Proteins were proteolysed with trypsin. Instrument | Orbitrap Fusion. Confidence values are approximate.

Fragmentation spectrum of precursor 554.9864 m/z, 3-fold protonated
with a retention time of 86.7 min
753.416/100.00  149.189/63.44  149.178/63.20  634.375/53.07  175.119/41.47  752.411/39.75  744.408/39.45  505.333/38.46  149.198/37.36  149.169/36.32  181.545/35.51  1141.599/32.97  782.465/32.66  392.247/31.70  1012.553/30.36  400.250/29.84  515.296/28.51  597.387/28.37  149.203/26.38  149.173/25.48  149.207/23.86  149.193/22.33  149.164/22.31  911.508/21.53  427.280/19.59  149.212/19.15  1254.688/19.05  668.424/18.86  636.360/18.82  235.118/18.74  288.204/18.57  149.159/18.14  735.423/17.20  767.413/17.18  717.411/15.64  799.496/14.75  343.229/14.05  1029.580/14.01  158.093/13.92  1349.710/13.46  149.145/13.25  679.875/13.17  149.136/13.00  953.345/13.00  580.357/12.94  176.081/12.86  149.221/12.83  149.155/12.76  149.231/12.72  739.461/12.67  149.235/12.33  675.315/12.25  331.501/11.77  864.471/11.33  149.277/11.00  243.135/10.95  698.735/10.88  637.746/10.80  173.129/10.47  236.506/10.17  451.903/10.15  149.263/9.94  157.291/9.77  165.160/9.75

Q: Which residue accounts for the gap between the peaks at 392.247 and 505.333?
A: gap=113.086; residue=leucine or isoleucine (L/I); residue mass=113.084

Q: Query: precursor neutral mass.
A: The expression (m/z − 1.00728) × 3 evaluates to 1661.937 Da.

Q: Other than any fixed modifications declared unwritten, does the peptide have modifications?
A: Yes, the peptide bears a TMTpro tag on the N-terminus.

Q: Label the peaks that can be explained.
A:
158.093	y1-NH3
175.119	y1
288.204	y2
343.229	y6++
392.247	b1
400.250	y7++
427.280	y3-NH3
505.333	b2
515.296	y9++
597.387	y5-NH3
634.375	b3
636.360	y11++
668.424	y6-NH3
679.875	b10-NH3++
717.411	b4-H2O
735.423	b4
782.465	y7-NH3
799.496	y7
864.471	b5
911.508	y8-NH3
1012.553	y9-NH3
1029.580	y9
1141.599	y10-NH3
1254.688	y11-NH3

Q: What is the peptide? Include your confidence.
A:
  (+304.21)-SLETENAGLRLR (prob. 99%)

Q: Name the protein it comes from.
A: Prelamin-A/C (Lmna, P48678), residues 51 to 62.

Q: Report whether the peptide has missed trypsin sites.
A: The number of missed sites is 1: after R10.

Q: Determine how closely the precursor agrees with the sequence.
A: Against the calculated m/z of 554.9868, the error is -0.7 ppm.